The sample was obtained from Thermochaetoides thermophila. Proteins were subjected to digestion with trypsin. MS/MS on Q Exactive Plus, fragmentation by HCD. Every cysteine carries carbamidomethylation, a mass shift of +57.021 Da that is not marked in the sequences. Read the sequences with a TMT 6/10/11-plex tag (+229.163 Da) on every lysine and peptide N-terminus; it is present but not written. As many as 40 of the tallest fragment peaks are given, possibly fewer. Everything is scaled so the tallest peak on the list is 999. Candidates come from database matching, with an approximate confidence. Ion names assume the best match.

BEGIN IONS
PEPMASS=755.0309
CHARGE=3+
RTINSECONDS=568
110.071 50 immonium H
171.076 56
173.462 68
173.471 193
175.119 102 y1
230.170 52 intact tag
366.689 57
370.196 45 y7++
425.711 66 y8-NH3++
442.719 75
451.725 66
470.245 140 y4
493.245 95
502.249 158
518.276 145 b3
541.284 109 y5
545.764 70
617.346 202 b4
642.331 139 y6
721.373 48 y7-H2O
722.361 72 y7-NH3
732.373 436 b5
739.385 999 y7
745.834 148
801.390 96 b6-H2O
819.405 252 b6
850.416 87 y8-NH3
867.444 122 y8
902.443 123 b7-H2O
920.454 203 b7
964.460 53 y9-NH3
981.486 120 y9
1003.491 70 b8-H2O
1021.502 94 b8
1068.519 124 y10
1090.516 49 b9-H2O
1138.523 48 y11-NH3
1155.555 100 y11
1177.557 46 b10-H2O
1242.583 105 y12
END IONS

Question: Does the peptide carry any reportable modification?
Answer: None to report.

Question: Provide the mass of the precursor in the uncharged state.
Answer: The calculation (m/z − 1.00728) × 3 returns 2262.071 Da.

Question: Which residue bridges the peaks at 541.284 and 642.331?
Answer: The match is threonine (T): gap 101.047, residue mass 101.048.

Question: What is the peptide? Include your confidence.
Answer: {"NSSVDSTTSSSNQPTAGHTR": "99%"}

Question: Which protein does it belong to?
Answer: Uncharacterized protein (CTHT_0009220, G0S094, Chaetomium thermophilum), residues 305 to 324.

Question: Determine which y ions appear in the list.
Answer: y1, y4, y5, y6, y7, y8, y9, y10, y11 and y12.